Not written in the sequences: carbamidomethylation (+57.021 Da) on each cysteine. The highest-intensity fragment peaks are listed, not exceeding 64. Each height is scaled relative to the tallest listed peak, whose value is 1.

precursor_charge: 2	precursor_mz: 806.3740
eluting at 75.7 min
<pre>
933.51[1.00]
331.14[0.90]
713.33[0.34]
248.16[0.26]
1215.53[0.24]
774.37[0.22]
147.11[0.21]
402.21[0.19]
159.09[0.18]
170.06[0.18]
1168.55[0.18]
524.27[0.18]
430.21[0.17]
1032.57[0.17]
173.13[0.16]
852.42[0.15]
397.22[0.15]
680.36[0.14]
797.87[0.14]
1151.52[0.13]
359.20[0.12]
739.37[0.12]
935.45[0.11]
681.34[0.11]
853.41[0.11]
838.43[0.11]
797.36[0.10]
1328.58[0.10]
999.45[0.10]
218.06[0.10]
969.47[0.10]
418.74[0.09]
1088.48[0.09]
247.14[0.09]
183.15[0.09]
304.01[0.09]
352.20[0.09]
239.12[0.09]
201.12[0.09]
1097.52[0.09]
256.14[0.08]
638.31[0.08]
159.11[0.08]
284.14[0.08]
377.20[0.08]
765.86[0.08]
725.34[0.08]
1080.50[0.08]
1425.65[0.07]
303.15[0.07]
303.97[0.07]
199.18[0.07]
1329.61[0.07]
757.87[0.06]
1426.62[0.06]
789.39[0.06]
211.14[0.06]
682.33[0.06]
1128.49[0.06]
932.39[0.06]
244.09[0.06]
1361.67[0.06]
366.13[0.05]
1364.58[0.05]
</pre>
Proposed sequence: WPLSEM[Oxidation]GDGVFETK [confident]
Modifications: oxidation on M6 | Monoisotopic mass: 1610.7287 Da | Share of listed intensity explained: 39% | Cleavages seen: 11 of 13 | Organism: Bos taurus | Residues the ladder does not order: G7-D8, G9-V10
Labelled peaks:
147.11 y1
159.09 immonium W
248.16 y2
256.14 a2
284.14 b2
359.20 y3-H2O
377.20 y3
397.22 b3
524.27 y4
680.36 y6
713.33 y13 2+
774.37 precursor-CH4SO 2+
797.36 precursor-H2O 2+
797.87 precursor-NH3 2+
852.42 y8
932.39 b8
935.45 y9-CH4SO
999.45 y9
1088.48 b10
1128.49 y10
1151.52 y11-CH4SO
1215.53 y11
1328.58 y12
1364.58 b12
1425.65 y13

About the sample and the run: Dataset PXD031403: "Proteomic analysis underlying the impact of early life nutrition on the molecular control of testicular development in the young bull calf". Source organism: Bos taurus. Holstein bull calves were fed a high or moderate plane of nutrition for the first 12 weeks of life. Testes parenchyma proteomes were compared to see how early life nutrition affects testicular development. The sample: material: testes parenchyma. Proteins were digested with trypsin. Fragmentation was carried out by HCD, with Q Exactive as the instrument.